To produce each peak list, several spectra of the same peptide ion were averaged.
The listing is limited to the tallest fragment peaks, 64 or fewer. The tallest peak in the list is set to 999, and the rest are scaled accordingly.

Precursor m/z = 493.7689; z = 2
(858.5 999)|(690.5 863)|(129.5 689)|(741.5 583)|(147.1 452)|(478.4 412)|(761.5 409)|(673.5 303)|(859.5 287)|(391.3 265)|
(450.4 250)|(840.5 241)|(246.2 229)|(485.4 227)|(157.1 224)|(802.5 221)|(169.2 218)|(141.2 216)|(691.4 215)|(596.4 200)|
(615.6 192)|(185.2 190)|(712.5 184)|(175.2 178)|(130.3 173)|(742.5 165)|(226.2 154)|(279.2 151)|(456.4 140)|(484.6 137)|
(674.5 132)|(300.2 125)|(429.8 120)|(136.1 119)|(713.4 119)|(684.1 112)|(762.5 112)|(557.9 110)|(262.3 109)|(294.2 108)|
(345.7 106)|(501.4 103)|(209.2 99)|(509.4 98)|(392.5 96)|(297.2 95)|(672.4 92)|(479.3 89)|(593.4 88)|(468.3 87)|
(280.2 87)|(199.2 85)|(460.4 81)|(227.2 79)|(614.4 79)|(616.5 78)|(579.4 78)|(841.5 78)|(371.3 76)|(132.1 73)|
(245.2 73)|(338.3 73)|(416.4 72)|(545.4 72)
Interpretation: KPAPDSPFK (firm, 99%)
Formula: C46H71N11O13
Matched intensity: 48%
Bond coverage: 8 of 8
Residues the ladder does not order: none
Fragment assignments: 858.5 [y8], 690.5 [y6], 147.1 [y1], 478.4 [y4], 761.5 [y7], 859.5 [y8+i], 391.3 [y3], 840.5 [b8], 691.4 [y6+i], 596.4 [b6], 226.2 [b2], 279.2 [b3-H2O], 429.8 [y8^2], 762.5 [y7+i], 294.2 [y2], 209.2 [b2-NH3], 509.4 [b5], 392.5 [y3+i], 297.2 [b3], 672.4 [y6-H2O], 479.3 [y4+i], 593.4 [y5], 460.4 [y4-H2O], 579.4 [b6-NH3], 338.3 [b7-H2O^2]

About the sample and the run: The sample derives from Zea mays. Acquired with HCD fragmentation. Expect fragment mass errors of up to 0.5 m/z.